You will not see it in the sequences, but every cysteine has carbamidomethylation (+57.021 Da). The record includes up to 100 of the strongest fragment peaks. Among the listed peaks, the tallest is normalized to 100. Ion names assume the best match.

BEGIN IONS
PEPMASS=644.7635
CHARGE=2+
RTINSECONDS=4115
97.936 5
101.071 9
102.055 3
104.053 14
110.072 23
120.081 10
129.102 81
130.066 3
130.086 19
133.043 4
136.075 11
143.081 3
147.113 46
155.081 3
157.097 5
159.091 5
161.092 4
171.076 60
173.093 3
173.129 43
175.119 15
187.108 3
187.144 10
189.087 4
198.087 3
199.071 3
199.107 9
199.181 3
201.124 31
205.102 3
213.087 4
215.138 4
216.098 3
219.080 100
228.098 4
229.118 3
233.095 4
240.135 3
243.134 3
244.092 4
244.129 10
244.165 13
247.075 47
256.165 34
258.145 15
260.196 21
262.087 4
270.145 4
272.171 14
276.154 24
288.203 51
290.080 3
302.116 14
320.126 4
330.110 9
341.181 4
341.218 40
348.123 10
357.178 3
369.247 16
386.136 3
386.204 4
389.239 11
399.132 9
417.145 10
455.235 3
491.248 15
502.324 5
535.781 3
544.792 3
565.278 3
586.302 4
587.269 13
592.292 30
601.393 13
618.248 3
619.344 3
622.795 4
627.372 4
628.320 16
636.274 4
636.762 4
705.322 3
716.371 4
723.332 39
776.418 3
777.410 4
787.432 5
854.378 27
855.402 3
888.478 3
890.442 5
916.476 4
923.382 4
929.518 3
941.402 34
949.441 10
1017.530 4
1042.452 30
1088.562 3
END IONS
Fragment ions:
m/z 219.08: a2
m/z 129.10: y1-H2O
m/z 247.08: b2
m/z 147.11: y1
m/z 723.33: y6
m/z 941.40: y8
m/z 1042.45: y9
m/z 592.29: y5
m/z 854.38: y7
m/z 276.15: y2
m/z 130.09: y1-NH3
m/z 491.25: y4
m/z 258.15: y2-H2O
m/z 104.05: imm. M
m/z 348.12: b3
m/z 417.15: b4-H2O
m/z 101.07: imm. Q
m/z 330.11: b3-H2O
m/z 320.13: a3
m/z 923.38: y8-H2O
m/z 386.20: y3-H2O
m/z 102.06: imm. E
m/z 705.32: y6-H2O
Top candidate: DMTSMMTSQEK, 0.99
Modifications: none
Theoretical neutral mass: 1287.5145 Da
Intensity explained: 46%
Cleavages seen: 8 of 10
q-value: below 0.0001
Species: Nematostella vectensis
Probably co-isolated: GVDKWTFDPPK [z=2] - b2 157.10, y2 244.17, y3 341.22, b5 586.30, y7 890.44, b8 949.44

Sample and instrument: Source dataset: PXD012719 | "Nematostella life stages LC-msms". The analysed material came from Nematostella vectensis. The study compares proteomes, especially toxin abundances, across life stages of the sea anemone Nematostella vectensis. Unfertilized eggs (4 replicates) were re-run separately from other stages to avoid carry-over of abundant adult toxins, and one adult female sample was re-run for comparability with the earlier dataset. Digestion: trypsin. Mass spectrometer Q Exactive, fragmentation HCD.